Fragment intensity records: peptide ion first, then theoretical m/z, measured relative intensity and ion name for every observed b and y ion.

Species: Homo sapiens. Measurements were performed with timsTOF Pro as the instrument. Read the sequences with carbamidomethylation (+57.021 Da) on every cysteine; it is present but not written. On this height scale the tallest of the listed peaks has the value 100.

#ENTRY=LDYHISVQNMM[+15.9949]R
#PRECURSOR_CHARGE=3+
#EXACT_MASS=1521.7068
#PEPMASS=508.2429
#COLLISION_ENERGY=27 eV
1) 453.195[53%] <y3>
2) 529.241[77%] <b4>
3) 567.238[26%] <y4>
4) 601.287[79%] <b10^2>
5) 642.325[51%] <b5>
6) 695.296[21%] <y5>
7) 705.319[58%] <y11^2>
8) 729.357[100%] <b6>
9) 828.425[7%] <b7>
10) 881.397[43%] <y7>
11) 994.481[53%] <y8>

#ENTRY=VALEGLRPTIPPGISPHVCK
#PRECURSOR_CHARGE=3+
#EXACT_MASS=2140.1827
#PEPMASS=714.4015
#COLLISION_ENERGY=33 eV
1) 307.143[52%] <y2>
2) 469.277[60%] <b9^2>
3) 525.819[6%] <b10^2>
4) 546.287[100%] <y10^2>
5) 640.324[48%] <y5>
6) 739.446[25%] <b7>
7) 897.461[16%] <y8>
8) 929.504[57%] <y17^2>
9) 937.547[35%] <b9>
10) 986.046[42%] <y18^2>
11) 994.514[43%] <y9>
12) 1021.564[64%] <y19^2>
13) 1050.631[71%] <b10>
14) 1091.567[32%] <y10>

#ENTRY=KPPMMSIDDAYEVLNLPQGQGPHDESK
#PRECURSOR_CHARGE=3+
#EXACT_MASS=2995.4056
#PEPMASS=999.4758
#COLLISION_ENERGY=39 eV
1) 293.148[63%] <b5^2>
2) 590.273[88%] <y11^2>
3) 615.273[43%] <y5>
4) 625.283[55%] <b11^2>
5) 689.805[100%] <b12^2>
6) 712.326[53%] <y6>
7) 769.348[78%] <y7>
8) 852.902[67%] <b15^2>
9) 900.432[41%] <b8>
10) 909.444[64%] <b16^2>
11) 954.428[74%] <y9>
12) 991.484[73%] <y18^2>
13) 1015.459[75%] <b9>
14) 1022.000[24%] <b18^2>
15) 1048.998[78%] <y19^2>
16) 1179.539[81%] <y11>
17) 1249.559[44%] <b11>
18) 1292.623[41%] <y12>
19) 1378.602[53%] <b12>
20) 1406.666[45%] <y13>
21) 1519.750[24%] <y14>